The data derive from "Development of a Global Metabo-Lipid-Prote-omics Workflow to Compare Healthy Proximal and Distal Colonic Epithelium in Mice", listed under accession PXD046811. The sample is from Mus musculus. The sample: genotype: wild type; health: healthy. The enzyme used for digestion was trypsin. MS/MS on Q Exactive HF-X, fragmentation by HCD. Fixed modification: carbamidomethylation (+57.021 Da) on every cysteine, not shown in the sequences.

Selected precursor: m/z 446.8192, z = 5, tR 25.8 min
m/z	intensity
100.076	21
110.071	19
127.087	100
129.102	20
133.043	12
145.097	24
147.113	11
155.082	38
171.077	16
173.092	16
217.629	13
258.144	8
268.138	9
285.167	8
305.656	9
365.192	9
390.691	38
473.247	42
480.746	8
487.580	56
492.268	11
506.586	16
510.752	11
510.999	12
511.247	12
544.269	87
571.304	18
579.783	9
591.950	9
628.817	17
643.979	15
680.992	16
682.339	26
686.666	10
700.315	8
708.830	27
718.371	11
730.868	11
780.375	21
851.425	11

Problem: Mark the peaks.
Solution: b2-H2O (155.082), y12(2+) (708.830), a2 (145.097), y1-H2O (129.102), imm H (110.071), y10(2+) (571.304), y11(2+) (628.817), b2 (173.092), y16(3+) (643.979), imm C(cam) (133.043), y6 (718.371), y1 (147.113), y8(2+) (492.268), y17(3+) (686.666), y15(3+) (591.950), y2-NH3 (258.144), y12-NH3(2+) (700.315)

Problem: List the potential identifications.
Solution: ATQRPPYCDGTHKSEQVQK
Est. probability: 0.99
Other possibilities: none

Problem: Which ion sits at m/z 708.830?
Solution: Ion: y12(2+). m/z: 708.830. Corresponds to the last 12 residues (CDGTHKSEQVQK), charge 2+.